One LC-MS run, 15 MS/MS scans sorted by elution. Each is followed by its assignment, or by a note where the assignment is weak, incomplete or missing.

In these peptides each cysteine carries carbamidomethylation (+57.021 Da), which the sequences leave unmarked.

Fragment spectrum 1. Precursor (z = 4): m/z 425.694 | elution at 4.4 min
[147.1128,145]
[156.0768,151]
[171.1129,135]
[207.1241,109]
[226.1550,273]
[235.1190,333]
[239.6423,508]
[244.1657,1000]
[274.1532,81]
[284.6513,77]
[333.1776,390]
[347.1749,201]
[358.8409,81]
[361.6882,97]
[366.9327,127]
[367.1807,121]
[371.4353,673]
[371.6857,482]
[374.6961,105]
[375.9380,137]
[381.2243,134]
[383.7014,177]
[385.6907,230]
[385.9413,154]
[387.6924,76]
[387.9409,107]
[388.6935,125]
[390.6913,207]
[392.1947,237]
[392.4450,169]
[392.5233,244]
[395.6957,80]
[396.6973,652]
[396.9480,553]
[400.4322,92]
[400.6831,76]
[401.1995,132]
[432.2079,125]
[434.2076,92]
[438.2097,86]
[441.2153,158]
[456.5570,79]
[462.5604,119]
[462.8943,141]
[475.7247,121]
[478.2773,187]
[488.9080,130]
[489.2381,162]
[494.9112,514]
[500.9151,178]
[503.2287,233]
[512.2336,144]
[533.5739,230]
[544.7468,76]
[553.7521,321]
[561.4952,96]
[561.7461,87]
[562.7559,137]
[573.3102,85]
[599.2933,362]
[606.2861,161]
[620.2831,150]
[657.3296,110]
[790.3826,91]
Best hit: TPSRQSHSSSS[+79.9663]PHPK
Estimated confidence: tentative, 60%
Alternatives: TPSRQSHS[+79.9663]SSSPHPK (speculative, 15%); TPSRQSHSS[+79.9663]SSPHPK (speculative, 10%)
Positional isomers that this scan does not fully resolve.
Fragment matches (first sequence):
- 147.1128: y1+
- 171.1129: a2+
- 226.1550: y2-H2O+
- 239.6423: y4++
- 244.1657: y2+
- 274.1532: y5-H3PO4++
- 381.2243: y3+
- 388.6935: b7-H2O++
- 400.4322: y14++++
- 400.6831: y14++++ M+1
- 401.1995: precursor-H3PO4++++
- 432.2079: b8-H2O++
- 441.2153: b8++
- 475.7247: b9-H2O++
- 478.2773: y4+
- 533.5739: y14+++
- 562.7559: b11-H3PO4++
- 657.3296: b6+

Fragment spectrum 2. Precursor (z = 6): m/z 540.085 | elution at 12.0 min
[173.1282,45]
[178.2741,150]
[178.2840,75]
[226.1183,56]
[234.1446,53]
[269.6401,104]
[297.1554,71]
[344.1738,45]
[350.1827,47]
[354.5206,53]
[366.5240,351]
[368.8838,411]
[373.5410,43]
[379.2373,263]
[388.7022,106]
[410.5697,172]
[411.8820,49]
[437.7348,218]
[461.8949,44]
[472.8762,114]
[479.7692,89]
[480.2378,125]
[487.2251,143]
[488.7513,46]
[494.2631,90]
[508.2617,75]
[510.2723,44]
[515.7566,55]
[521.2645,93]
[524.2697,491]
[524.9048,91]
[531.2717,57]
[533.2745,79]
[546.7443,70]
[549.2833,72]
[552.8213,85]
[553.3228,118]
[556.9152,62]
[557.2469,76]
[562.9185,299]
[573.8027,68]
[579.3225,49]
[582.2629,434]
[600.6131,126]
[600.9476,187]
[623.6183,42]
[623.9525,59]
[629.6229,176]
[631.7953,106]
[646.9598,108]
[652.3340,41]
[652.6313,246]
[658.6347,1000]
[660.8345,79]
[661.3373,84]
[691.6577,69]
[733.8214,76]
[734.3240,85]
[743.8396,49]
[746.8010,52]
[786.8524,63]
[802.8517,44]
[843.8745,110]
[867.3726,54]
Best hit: SRSSS[+79.9663]PGKPQAVSSLNSSHSRSHGNDHHSK
Estimated confidence: tentative, 50%
Alternatives: SRSS[+79.9663]SPGKPQAVSSLNSSHSRSHGNDHHSK (speculative, 15%); S[+79.9663]RSSSPGKPQAVSSLNSSHSRSHGNDHHSK (speculative, 10%); SRS[+79.9663]SSPGKPQAVSSLNSSHSRSHGNDHHSK (speculative, 10%)
Positional isomers that this scan does not fully resolve.
Fragment matches (first sequence):
- 234.1446: y2+
- 297.1554: internal PQA
- 487.2251: b5-H3PO4+
- 508.2617: y4+
- 524.9048: y14+++
- 533.2745: b11-H3PO4++
- 546.7443: b10++
- 562.9185: y15+++
- 579.3225: internal PGKPQA
- 582.2629: b11++
- 600.6131: y16+++
- 600.9476: y16+++ M+1
- 629.6229: y17+++
- 631.7953: b12++
- 658.6347: y18+++
- 691.6577: y19+++
- 786.8524: y14++
- 843.8745: y15++
- 867.3726: b8+

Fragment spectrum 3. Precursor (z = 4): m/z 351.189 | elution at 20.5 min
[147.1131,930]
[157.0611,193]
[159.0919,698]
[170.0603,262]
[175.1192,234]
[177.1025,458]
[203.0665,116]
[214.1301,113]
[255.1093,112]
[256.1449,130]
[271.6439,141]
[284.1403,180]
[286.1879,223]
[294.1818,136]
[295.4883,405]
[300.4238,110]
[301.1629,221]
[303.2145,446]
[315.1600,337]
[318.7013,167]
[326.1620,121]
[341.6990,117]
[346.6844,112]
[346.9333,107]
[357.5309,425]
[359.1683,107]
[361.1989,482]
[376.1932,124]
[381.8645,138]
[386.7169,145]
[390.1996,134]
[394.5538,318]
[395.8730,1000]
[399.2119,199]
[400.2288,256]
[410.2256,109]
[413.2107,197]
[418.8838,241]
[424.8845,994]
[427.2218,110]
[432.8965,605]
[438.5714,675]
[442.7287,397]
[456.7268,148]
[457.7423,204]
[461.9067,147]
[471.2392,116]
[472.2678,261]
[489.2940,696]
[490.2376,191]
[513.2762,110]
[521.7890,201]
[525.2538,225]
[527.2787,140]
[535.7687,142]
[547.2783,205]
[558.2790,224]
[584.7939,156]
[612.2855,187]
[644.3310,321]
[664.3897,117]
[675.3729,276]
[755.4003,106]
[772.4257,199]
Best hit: SDRNRPWWRK selected as M+1
Estimated confidence: firm, 99%
Chemical formula: C62H93N23O15
Cleavages seen: 8 of 9
Fragment matches:
- 147.1131: y1+
- 159.0919: imm W
- 203.0665: b2+
- 286.1879: y2-NH3+
- 300.4238: y8++++
- 303.2145: y2+
- 315.1600: b5++
- 346.6844: precursor-NH3++++
- 346.9333: precursor-NH3++++ M+1
- 359.1683: b3+
- 386.7169: y5++
- 400.2288: y8+++
- 418.8838: b9+++
- 438.5714: y9+++
- 456.7268: b7++
- 472.2678: y3-NH3+
- 489.2940: y3+
- 513.2762: y7-NH3++
- 521.7890: y7++
- 612.2855: b5-NH3+
- 675.3729: y4+
- 755.4003: y5-NH3+
- 772.4257: y5+

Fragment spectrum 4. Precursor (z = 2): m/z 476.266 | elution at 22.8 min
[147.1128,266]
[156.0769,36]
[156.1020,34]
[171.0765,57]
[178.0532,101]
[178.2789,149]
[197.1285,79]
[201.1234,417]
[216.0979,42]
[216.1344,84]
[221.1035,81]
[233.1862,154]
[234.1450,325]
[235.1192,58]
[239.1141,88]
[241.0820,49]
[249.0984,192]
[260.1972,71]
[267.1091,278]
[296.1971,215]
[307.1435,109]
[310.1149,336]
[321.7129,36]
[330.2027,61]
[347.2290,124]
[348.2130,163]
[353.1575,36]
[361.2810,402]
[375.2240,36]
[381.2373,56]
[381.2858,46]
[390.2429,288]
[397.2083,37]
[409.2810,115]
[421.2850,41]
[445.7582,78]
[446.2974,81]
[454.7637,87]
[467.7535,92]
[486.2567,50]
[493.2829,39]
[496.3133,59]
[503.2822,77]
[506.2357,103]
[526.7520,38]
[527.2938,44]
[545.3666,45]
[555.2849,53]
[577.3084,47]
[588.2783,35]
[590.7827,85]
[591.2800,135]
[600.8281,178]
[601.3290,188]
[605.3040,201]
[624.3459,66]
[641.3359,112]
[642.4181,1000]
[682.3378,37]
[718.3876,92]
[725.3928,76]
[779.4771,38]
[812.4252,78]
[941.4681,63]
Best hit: [+43.0058]-EHPVVISK
Estimated confidence: good, 85%
Chemical formula: C42H70N12O13
Cleavages seen: 7 of 7
Fragment matches:
- 147.1128: y1+
- 197.1285: internal PV
- 201.1234: internal IS
- 216.1344: y2-H2O+
- 234.1450: y2+
- 235.1192: internal HP
- 296.1971: internal PVV
- 310.1149: b2+
- 321.7129: y6++
- 330.2027: y3-NH3+
- 347.2290: y3+
- 381.2373: y7-H2O++
- 390.2429: y7++
- 409.2810: internal PVVI
- 446.2974: y4+
- 467.7535: precursor-NH3++
- 496.3133: internal PVVIS
- 506.2357: b4+
- 545.3666: y5+
- 577.3084: a5+
- 605.3040: b5+
- 642.4181: y6+
- 718.3876: b6+
- 779.4771: y7+

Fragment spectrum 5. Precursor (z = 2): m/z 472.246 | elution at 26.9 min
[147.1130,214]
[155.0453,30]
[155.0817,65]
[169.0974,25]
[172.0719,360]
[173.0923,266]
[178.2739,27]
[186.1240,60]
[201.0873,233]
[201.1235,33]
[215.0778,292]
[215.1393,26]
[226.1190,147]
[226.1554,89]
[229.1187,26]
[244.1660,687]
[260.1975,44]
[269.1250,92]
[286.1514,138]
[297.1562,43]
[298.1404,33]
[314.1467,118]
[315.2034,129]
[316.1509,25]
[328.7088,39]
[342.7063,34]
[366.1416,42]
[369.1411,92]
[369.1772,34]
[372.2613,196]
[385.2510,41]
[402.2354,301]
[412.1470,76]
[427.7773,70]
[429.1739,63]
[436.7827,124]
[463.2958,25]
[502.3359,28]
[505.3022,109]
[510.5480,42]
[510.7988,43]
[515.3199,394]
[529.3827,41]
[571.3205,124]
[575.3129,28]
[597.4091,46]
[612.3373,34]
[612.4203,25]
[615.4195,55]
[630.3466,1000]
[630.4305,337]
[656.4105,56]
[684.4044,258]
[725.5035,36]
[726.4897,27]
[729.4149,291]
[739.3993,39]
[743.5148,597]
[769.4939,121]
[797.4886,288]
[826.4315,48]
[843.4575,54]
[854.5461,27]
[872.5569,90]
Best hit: [+43.0058]-GNVDISAPK
Estimated confidence: good, 90%
Chemical formula: C39H66N12O15
Cleavages seen: 8 of 8
Fragment matches:
- 147.1130: y1+
- 169.0974: internal AP
- 201.1235: internal IS
- 215.0778: b2+
- 226.1554: y2-H2O+
- 229.1187: internal DI
- 244.1660: y2+
- 286.1514: a3+
- 298.1404: internal DIS-H2O
- 314.1467: b3+
- 315.2034: y3+
- 316.1509: internal DIS
- 402.2354: y4+
- 412.1470: b4-NH3+
- 429.1739: b4+
- 515.3199: y5+
- 612.3373: y6-H2O+
- 630.3466: y6+
- 729.4149: y7+
- 826.4315: y8-NH3+
- 843.4575: y8+

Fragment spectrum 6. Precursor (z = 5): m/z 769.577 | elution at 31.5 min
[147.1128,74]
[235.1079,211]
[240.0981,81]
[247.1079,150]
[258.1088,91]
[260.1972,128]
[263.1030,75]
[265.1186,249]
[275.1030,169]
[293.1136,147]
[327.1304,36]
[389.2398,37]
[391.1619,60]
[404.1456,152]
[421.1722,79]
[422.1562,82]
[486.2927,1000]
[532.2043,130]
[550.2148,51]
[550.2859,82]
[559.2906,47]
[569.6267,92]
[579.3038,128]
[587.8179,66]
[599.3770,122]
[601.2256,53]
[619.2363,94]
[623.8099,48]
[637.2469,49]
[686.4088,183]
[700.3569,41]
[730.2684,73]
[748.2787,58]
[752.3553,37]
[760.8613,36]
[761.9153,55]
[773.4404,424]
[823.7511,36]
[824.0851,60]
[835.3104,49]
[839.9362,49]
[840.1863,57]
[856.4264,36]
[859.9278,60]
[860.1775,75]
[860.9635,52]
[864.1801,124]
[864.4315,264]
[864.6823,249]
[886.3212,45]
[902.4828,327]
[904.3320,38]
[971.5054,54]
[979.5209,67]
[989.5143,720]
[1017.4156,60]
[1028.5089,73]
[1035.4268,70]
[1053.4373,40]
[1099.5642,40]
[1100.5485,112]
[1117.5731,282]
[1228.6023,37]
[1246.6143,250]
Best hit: DFQPSRSTAQQELDGKPAS[+79.9663]PTPVIVASHTANKEEK
Estimated confidence: tentative, 55%
Fragment matches:
- 147.1128: y1+
- 235.1079: a2+
- 263.1030: b2+
- 391.1619: b3+
- 700.3569: y6-H2O+
- 761.9153: y14++
- 823.7511: y23+++
- 824.0851: y23+++ M+1
- 860.9635: y16++
- 979.5209: y19-H3PO4++
- 1028.5089: y19++

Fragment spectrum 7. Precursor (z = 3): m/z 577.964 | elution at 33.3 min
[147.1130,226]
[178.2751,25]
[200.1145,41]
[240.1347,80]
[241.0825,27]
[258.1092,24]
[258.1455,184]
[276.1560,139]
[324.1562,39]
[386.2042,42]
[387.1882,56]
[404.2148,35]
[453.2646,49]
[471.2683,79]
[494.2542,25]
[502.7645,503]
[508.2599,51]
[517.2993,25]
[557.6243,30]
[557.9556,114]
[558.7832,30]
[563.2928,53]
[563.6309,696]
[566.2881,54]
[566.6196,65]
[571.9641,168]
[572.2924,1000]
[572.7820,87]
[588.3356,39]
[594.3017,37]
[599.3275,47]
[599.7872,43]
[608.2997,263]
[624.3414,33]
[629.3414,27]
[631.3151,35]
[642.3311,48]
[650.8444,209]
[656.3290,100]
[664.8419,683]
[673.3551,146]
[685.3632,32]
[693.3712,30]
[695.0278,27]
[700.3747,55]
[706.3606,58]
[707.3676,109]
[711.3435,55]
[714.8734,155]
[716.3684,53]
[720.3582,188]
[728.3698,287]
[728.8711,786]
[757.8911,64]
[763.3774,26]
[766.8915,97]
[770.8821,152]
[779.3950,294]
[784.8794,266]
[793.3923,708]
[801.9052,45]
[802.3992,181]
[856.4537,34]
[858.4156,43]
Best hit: [+43.0058]-RTGIQEMREALQEK
Estimated confidence: fair, 80%
Fragment matches:
- 147.1130: y1+
- 200.1145: b1+
- 258.1092: internal QE
- 258.1455: y2-H2O+
- 276.1560: y2+
- 386.2042: y3-H2O+
- 387.1882: y3-NH3+
- 404.2148: y3+
- 471.2683: b4+
- 494.2542: y8-NH3++
- 502.7645: y8++
- 508.2599: b8++
- 517.2993: y4+
- 571.9641: precursor-H2O+++
- 572.2924: precursor-NH3+++
- 572.7820: b9++
- 588.3356: y5+
- 599.3275: b5+
- 599.7872: b10-NH3++
- 608.2997: b10++
- 631.3151: y10++
- 656.3290: b11-NH3++
- 664.8419: b11++
- 700.3747: a6+
- 707.3676: y12-H2O++
- 711.3435: b6-NH3+
- 716.3684: y12++
- 720.3582: b12-NH3++
- 728.3698: b6+
- 728.8711: b12++
- 757.8911: y13-H2O++
- 766.8915: y13++
- 784.8794: b13-NH3++
- 793.3923: b13++
- 856.4537: y7-NH3+

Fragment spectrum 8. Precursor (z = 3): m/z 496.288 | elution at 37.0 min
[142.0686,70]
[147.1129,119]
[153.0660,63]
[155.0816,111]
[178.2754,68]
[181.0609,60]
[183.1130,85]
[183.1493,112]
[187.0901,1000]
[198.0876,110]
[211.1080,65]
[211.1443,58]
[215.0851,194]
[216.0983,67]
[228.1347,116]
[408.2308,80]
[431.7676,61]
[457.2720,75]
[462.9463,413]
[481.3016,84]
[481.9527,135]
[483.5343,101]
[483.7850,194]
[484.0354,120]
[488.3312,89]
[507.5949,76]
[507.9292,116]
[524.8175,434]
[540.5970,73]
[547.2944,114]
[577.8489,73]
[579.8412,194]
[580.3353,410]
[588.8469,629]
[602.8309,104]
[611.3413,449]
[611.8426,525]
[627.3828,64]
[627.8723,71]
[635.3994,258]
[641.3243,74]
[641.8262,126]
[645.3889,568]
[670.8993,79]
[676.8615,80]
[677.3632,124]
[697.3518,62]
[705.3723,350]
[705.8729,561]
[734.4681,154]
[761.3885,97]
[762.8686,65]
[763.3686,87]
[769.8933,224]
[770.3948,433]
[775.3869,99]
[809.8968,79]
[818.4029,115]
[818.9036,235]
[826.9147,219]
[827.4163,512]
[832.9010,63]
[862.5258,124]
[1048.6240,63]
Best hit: [+43.0058]-GPLQSVQVFGRKK
Estimated confidence: fair, 70%
Fragment matches:
- 147.1129: y1+
- 198.0876: b2+
- 431.7676: y7++
- 462.9463: y12+++
- 481.3016: y8++
- 488.3312: y4+
- 524.8175: y9++
- 579.8412: y10-H2O++
- 580.3353: y10-NH3++
- 588.8469: y10++
- 635.3994: y5+
- 645.3889: y11++
- 734.4681: y6+
- 862.5258: y7+
- 1048.6240: y9+

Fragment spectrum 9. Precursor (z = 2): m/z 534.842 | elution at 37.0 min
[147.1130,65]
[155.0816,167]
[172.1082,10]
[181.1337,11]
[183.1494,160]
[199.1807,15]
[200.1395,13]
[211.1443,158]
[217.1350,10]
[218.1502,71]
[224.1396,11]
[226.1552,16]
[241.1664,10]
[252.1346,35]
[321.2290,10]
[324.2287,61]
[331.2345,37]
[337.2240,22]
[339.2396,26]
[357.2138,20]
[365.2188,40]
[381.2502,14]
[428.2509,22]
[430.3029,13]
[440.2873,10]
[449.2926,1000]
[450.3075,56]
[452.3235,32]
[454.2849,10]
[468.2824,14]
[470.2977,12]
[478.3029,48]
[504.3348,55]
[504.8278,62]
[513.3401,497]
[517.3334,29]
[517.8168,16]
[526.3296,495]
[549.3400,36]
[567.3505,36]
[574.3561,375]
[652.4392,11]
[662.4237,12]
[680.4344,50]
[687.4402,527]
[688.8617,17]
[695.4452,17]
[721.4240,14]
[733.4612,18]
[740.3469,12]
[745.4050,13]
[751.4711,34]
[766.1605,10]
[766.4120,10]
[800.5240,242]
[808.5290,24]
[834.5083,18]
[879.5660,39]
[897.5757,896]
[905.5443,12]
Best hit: [+43.0058]-KPLIGTVVAK
Estimated confidence: good, 90%
Chemical formula: C49H89N13O13
Cleavages seen: 7 of 9
Fragment matches:
- 147.1130: y1+
- 172.1082: b1+
- 183.1494: internal PL-CO
- 200.1395: y2-H2O+
- 211.1443: internal PL
- 218.1502: y2+
- 241.1664: a2+
- 252.1346: b2-NH3+
- 324.2287: internal PLI
- 357.2138: internal GTVV
- 365.2188: b3-NH3+
- 381.2502: internal PLIG
- 440.2873: y9-H2O++
- 449.2926: y9++
- 478.3029: b4-NH3+
- 517.3334: y5+
- 526.3296: precursor-NH3++
- 574.3561: y6+
- 687.4402: y7+
- 800.5240: y8+
- 834.5083: b8-NH3+
- 879.5660: y9-H2O+
- 897.5757: y9+
- 905.5443: b9-NH3+

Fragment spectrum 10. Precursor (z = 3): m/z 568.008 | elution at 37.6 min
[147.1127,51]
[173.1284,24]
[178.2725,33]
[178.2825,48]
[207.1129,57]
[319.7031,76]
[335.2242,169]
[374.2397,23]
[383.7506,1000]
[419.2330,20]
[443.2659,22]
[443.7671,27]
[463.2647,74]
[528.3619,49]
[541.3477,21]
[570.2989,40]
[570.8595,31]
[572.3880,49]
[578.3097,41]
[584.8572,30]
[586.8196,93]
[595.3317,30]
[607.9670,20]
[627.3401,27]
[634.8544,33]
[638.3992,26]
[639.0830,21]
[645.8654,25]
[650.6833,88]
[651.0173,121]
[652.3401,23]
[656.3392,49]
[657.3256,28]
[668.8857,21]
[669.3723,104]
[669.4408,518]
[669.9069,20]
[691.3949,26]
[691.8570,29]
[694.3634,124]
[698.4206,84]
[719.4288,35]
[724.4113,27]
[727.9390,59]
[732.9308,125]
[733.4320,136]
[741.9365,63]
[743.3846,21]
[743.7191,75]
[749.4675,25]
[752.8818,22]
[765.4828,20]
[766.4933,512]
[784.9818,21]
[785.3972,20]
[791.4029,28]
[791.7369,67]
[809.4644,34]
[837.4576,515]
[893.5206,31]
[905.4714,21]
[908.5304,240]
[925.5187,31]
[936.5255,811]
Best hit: [+43.0058]-EQLRVPAVPPGVRIK
Estimated confidence: good, 85%
Chemical formula: C76H132N24O20
Cleavages seen: 8 of 14
Fragment matches:
- 147.1127: y1+
- 335.2242: y6++
- 383.7506: y7++
- 419.2330: b7++
- 570.2989: b4+
- 572.3880: y5+
- 634.8544: b12-H2O++
- 652.3401: b5-NH3+
- 669.3723: b5+
- 669.4408: y6+
- 749.4675: y7-NH3+
- 765.4828: y14++
- 766.4933: y7+
- 809.4644: a7+
- 837.4576: b7+
- 908.5304: a8+
- 936.5255: b8+

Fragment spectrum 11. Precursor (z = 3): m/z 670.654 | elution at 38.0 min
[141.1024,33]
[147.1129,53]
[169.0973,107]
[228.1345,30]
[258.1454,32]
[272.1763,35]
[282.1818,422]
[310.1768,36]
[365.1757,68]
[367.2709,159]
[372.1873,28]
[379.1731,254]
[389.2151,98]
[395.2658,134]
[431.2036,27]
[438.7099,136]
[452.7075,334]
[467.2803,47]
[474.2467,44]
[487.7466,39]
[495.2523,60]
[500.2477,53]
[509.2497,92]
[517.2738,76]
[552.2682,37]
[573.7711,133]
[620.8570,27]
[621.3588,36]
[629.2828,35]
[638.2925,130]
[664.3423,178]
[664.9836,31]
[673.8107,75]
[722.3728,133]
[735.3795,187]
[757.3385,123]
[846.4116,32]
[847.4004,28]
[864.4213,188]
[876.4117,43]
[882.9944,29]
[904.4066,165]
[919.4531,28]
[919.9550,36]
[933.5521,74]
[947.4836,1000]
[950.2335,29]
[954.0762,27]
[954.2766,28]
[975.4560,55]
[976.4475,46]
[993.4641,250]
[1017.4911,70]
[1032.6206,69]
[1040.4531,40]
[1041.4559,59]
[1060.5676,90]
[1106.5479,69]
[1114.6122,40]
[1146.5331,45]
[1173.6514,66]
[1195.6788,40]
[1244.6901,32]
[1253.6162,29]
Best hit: [+43.0058]-EHRYQFLEEAFQNQK
Estimated confidence: good, 85%
Chemical formula: C89H128N26O28
Cleavages seen: 11 of 14
Fragment matches:
- 147.1129: y1+
- 258.1454: y2-NH3+
- 372.1873: y3-NH3+
- 379.1731: b5++
- 389.2151: y3+
- 452.7075: b6++
- 500.2477: y4-NH3+
- 509.2497: b7++
- 517.2738: y4+
- 573.7711: b8++
- 629.2828: b4+
- 638.2925: b9++
- 664.3423: y5+
- 664.9836: precursor-NH3+++
- 673.8107: b10++
- 735.3795: y6+
- 757.3385: b5+
- 846.4116: y7-H2O+
- 847.4004: y7-NH3+
- 864.4213: y7+
- 876.4117: a6+
- 904.4066: b6+
- 919.4531: y14++
- 919.9550: y14++ M+1
- 975.4560: y8-H2O+
- 976.4475: y8-NH3+
- 993.4641: y8+
- 1017.4911: b7+
- 1106.5479: y9+
- 1146.5331: b8+
- 1253.6162: y10+

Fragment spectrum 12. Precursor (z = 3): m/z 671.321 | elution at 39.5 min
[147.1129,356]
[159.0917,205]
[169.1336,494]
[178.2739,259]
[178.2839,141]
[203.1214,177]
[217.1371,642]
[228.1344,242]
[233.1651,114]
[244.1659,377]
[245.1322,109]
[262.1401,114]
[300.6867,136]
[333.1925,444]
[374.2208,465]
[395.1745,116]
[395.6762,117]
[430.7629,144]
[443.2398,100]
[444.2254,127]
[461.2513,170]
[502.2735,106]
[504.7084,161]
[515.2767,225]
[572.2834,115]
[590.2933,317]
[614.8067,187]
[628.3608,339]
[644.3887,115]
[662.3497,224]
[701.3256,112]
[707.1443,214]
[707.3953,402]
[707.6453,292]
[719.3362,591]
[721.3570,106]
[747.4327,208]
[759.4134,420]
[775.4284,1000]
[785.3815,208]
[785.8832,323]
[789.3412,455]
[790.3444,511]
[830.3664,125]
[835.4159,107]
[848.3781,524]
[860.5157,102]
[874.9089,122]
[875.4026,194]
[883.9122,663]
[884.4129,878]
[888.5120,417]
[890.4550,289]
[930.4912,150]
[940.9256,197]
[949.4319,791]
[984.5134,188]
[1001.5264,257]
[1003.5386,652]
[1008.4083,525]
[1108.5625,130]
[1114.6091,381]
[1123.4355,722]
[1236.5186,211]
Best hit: IMNRLFLDCEEEQWK selected as M+1
Estimated confidence: firm, 99%
Chemical formula: C88H135N23O27S2
Cleavages seen: 13 of 14
Fragment matches:
- 147.1129: y1+
- 159.0917: imm W
- 217.1371: a2+
- 245.1322: b2+
- 333.1925: y2+
- 443.2398: y3-H2O+
- 444.2254: y3-NH3+
- 461.2513: y3+
- 502.2735: b8++
- 504.7084: y7++
- 515.2767: b4+
- 572.2834: y4-H2O+
- 590.2933: y4+
- 628.3608: b5+
- 701.3256: y5-H2O+
- 719.3362: y5+
- 747.4327: a6+
- 775.4284: b6+
- 830.3664: y6-H2O+
- 848.3781: y6+
- 860.5157: a7+
- 874.9089: y13-H2O++
- 875.4026: y13-NH3++
- 883.9122: y13++
- 884.4129: y13++ M+1
- 888.5120: b7+
- 940.9256: y14-NH3++
- 949.4319: y14++
- 1003.5386: b8+
- 1008.4083: y7+
- 1123.4355: y8+
- 1236.5186: y9+

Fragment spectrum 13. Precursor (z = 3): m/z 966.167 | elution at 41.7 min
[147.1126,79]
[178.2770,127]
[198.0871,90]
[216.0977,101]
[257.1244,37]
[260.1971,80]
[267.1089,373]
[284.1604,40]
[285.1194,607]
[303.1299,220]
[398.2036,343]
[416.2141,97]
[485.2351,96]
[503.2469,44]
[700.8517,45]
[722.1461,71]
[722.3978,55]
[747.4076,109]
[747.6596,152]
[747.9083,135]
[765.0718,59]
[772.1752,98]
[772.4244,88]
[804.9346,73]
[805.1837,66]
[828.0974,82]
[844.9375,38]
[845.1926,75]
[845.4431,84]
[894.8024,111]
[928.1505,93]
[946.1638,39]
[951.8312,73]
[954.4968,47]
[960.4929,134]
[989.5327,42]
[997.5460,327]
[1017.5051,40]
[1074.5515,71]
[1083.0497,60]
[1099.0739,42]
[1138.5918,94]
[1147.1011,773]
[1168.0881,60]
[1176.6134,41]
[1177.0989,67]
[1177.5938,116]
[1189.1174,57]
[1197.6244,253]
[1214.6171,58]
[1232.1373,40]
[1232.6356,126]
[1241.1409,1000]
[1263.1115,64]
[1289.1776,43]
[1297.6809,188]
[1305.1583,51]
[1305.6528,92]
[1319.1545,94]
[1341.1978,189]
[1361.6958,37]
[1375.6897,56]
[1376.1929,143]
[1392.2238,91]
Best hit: [+43.0058]-ATSISTPSDSYSSVRNPRITSLCLLK
Estimated confidence: tentative, 40%
Fragment matches:
- 147.1126: y1+
- 198.0871: b2-H2O+
- 216.0977: b2+
- 260.1971: y2+
- 285.1194: b3-H2O+
- 303.1299: b3+
- 398.2036: b4-H2O+
- 416.2141: b4+
- 485.2351: b5-H2O+
- 503.2469: b5+
- 928.1505: y25+++
- 960.4929: precursor-NH3+++
- 997.5460: y17++
- 1138.5918: y20-NH3++
- 1147.1011: y20++
- 1189.1174: y21-NH3++
- 1197.6244: y21++
- 1232.1373: y22-H2O++
- 1232.6356: y22-NH3++
- 1241.1409: y22++
- 1289.1776: y23-NH3++
- 1297.6809: y23++
- 1319.1545: b24++
- 1341.1978: y24++
- 1375.6897: b25++
- 1376.1929: b25++ M+1

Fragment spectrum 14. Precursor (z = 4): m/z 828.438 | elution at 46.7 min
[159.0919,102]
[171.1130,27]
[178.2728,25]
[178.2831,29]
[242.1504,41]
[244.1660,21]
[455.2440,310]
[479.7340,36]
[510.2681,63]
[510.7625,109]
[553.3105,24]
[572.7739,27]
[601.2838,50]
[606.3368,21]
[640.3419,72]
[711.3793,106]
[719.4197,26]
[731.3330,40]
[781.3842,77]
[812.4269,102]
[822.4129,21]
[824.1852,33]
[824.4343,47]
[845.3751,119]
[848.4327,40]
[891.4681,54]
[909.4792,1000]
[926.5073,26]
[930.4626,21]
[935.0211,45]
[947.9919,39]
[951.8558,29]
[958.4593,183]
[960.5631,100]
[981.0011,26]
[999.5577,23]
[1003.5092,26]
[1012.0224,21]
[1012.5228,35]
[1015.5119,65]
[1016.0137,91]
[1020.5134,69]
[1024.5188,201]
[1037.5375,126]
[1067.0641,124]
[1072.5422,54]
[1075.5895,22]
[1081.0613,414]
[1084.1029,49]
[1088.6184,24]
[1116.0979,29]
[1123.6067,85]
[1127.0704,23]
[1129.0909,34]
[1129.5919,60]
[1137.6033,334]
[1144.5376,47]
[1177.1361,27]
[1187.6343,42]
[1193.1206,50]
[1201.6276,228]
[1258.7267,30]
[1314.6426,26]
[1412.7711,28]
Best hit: no reliable match

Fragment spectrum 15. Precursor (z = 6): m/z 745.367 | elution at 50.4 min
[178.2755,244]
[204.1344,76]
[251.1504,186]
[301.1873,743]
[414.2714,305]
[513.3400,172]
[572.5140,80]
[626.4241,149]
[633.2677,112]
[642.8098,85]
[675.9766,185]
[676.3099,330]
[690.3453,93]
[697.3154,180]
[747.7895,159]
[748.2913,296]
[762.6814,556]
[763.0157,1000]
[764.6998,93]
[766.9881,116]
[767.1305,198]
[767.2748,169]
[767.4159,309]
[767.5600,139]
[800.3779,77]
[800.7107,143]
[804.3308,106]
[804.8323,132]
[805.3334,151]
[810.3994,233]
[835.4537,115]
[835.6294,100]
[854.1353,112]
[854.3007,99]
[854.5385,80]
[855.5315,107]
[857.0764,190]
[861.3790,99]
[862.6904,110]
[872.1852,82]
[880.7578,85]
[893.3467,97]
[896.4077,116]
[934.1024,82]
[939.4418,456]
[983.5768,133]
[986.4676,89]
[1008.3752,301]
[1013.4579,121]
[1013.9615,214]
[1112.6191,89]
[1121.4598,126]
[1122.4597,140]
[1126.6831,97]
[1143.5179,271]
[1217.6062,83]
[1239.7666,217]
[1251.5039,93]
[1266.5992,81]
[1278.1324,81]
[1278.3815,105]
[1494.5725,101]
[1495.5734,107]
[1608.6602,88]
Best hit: DTTHLEIEPFTLLGVCAGLIPYPHHNQSPRNTYQCAMGK selected as M+1
Estimated confidence: good, 90%
Chemical formula: C196H301N55O59S3
Cleavages seen: 12 of 38
Fragment matches:
- 204.1344: y2+
- 642.8098: b11++
- 675.9766: y17+++
- 676.3099: y17+++ M+1
- 690.3453: b12-H2O++
- 697.3154: b6+
- 762.6814: y19+++
- 763.0157: y19+++ M+1
- 800.3779: y20+++
- 800.7107: y20+++ M+1
- 810.3994: b7+
- 857.0764: y22+++
- 880.7578: y23+++
- 896.4077: y15++
- 934.1024: y24+++
- 939.4418: b8+
- 1013.4579: y17++
- 1013.9615: y17++ M+1
- 1143.5179: y19++
- 1266.5992: b11-H2O+

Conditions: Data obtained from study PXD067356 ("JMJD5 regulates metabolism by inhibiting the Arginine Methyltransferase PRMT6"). Species listed for the study: Homo sapiens and Mus musculus. Experimental condition: genotype: JMJD5 catalytically dead mutant. The digesting enzyme was trypsin. Note that the data were acquired on Orbitrap Fusion Lumos with HCD fragmentation.